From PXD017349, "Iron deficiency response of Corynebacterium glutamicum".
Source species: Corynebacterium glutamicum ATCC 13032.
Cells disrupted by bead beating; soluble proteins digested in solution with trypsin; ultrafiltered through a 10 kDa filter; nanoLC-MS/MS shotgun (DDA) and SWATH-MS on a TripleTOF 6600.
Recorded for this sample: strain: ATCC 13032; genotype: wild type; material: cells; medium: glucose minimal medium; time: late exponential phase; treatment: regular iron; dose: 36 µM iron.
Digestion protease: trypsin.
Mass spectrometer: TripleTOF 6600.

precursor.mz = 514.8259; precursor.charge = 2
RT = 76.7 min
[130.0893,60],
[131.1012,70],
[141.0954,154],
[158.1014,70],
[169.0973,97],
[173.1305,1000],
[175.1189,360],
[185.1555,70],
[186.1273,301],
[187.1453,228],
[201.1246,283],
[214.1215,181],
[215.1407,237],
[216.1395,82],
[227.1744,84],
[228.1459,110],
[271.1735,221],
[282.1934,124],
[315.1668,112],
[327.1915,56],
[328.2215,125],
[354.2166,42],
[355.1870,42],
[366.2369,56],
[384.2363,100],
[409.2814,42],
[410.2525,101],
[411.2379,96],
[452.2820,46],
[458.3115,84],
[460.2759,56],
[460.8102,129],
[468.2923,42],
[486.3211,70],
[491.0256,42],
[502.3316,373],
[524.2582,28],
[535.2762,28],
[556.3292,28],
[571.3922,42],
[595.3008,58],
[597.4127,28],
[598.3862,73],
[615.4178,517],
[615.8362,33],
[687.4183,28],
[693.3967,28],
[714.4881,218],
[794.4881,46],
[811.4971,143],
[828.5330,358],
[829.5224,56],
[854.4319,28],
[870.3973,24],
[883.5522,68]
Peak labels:
175.1189,y1
502.3316,y4
615.4178,y5
714.4881,y6
828.5330,y7
201.1246,b2
315.1668,b3
271.1735,y2-NH3
597.4127,y5-H2O
598.3862,y5-NH3
811.4971,y7-NH3
173.1305,a2
187.1453,IT-CO internal
215.1407,IT internal
227.1744,LL internal
328.2215,ITL internal
Suggested sequence: SLNVITLLR
Est. probability: 99%
Error: -1.7 ppm
Intensity explained: 61%
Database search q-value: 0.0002
From protein: Hypoxanthine phosphoribosyltransferase (Cgl2697, Q8NM82)
Protein positions: 136-144
Order not shown by the fragments: S1-L2, T6-L8